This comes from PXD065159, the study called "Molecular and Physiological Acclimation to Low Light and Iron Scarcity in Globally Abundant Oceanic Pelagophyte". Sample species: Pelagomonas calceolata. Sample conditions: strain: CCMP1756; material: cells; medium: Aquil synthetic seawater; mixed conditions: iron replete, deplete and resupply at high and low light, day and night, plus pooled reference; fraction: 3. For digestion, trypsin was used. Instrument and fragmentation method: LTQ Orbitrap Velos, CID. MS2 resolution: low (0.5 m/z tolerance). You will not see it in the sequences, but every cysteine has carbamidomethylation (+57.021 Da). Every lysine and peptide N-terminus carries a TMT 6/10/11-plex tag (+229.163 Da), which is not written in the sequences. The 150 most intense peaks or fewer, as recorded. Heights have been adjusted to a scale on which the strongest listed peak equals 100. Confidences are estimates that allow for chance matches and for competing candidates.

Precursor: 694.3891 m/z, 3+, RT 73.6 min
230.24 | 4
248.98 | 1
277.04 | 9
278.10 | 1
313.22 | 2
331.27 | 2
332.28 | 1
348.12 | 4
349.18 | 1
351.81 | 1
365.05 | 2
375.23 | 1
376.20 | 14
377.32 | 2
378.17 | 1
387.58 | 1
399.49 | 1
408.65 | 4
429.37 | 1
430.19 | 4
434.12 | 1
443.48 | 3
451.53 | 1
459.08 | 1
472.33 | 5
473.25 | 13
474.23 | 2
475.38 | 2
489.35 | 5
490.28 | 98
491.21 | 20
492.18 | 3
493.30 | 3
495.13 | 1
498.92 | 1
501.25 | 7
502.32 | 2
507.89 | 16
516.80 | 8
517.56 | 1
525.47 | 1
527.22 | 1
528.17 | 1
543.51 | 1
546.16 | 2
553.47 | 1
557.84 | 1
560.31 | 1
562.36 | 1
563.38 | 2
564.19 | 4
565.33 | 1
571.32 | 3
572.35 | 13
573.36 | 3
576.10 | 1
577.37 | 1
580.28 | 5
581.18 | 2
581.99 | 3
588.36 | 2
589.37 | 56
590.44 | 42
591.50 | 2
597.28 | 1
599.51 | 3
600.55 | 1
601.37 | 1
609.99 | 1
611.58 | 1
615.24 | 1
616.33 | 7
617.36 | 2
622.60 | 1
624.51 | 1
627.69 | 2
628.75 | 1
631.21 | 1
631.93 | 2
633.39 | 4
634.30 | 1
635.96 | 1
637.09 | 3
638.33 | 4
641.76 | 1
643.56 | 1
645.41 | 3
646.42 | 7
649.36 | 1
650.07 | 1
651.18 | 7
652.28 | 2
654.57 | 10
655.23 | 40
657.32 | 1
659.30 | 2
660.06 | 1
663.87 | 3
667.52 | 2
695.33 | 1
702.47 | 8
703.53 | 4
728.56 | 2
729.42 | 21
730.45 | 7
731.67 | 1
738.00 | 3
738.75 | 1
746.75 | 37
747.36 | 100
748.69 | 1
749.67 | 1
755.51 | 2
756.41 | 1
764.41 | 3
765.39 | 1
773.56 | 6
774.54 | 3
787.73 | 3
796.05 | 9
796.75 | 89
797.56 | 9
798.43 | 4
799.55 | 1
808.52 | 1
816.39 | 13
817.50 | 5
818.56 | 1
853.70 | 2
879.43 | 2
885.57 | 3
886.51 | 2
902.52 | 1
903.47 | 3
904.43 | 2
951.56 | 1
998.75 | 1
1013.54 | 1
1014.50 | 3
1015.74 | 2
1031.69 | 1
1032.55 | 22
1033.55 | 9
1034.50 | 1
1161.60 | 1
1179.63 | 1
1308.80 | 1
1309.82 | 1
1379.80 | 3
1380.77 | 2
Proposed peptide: TVADLSSEFEALVNK
ID confidence: 0.99
Modifications: only the fixed ones; Precursor error: -0.1 ppm; Bonds covered: 12 of 14; Source protein: Kinesin-like protein (PCAL00307_LOCUS8050, A0A7S3ZSZ9); Position in protein: 95-109; Species: Pelagomonas calceolata; Measured neutral mass: 2080.145 Da
Ions assigned: 376.20 y1 | 377.32 y1 isotope | 430.19 b2 | 472.33 y2-H2O | 473.25 y2-NH3 or a3 | 490.28 y2 | 491.21 y2 isotope | 501.25 b3 | 502.32 b3 isotope | 507.89 b8-H2O^2+ | 571.32 y3-H2O | 572.35 y3-NH3 | 573.36 y3-NH3 isotope | 588.36 a4 | 589.37 y3 | 616.33 b4 | 617.36 b4 isotope | 633.39 y9^2+ | 655.23 b10^2+ | 702.47 y4 | 703.53 y4 isotope | 729.42 b5 | 730.45 b5 isotope | 747.36 b12^2+ | 773.56 y5 | 774.54 y5 isotope | 796.75 b13^2+ | 816.39 b6 | 903.47 b7 | 904.43 b7 isotope | 1014.50 b8-H2O | 1032.55 b8 | 1033.55 b8 isotope | 1379.80 b11 | 1380.77 b11 isotope